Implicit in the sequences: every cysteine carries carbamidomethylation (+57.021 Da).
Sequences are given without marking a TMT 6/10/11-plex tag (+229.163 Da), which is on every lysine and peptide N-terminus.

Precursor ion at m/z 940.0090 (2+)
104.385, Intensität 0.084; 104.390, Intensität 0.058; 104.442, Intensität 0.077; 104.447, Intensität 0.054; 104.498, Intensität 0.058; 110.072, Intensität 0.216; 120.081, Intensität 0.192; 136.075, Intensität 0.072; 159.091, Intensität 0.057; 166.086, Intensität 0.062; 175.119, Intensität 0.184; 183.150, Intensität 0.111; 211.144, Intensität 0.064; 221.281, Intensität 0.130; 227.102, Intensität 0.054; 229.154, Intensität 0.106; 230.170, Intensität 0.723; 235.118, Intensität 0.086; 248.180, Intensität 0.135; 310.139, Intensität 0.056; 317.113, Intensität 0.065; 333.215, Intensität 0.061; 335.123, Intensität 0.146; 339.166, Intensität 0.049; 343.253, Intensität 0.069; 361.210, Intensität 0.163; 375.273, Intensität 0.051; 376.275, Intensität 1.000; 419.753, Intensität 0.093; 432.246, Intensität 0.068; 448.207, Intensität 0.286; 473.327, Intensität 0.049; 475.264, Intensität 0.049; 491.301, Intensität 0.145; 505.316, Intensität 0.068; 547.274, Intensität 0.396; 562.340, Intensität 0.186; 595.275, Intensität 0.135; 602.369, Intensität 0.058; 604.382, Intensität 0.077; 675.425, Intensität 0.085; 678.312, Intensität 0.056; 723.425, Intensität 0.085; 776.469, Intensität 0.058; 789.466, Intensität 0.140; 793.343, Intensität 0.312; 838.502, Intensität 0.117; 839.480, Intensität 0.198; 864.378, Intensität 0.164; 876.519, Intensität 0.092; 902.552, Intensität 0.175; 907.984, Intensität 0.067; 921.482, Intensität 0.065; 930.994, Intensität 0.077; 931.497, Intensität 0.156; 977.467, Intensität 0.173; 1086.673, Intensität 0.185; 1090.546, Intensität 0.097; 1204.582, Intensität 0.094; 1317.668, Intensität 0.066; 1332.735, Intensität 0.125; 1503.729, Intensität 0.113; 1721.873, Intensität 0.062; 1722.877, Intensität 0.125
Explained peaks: tag ion = 230.17; a1 = 333.22; b1 = 361.21; y1 = 376.28; b2 = 432.25; y2 = 491.30; b3 = 547.27; y3 = 562.34; y4 = 675.43; b4 = 678.31; y5 = 789.47; b5 = 793.34; b6 = 864.38; y6 = 902.55; p-H2O++ = 930.99; p-NH3++ = 931.50; b7 = 977.47; y8 = 1086.67; b8 = 1090.55; b9 = 1204.58; b10 = 1317.67; y10 = 1332.74; b12 = 1503.73
Match: MADMDAILNIADK
Confidence: almost certain, 99%
Molecular formula: C75[13C]8H141N17[15N]2O25S2
Calculated monoisotopic mass: 1877.9997 Da
Precursor mass error: +2.0 ppm
Explained intensity: 55%
Specificity: one end was not made by the enzyme
Residues the ladder does not order: none

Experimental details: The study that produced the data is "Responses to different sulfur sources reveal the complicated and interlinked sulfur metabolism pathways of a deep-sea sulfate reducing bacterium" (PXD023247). The analysed material came from Oceanidesulfovibrio marinus. Experimental condition: run type: fraction series; strain: CS1; material: cells. The protease used was trypsin. Spectra were acquired by HCD fragmentation; the instrument was Q Exactive Plus.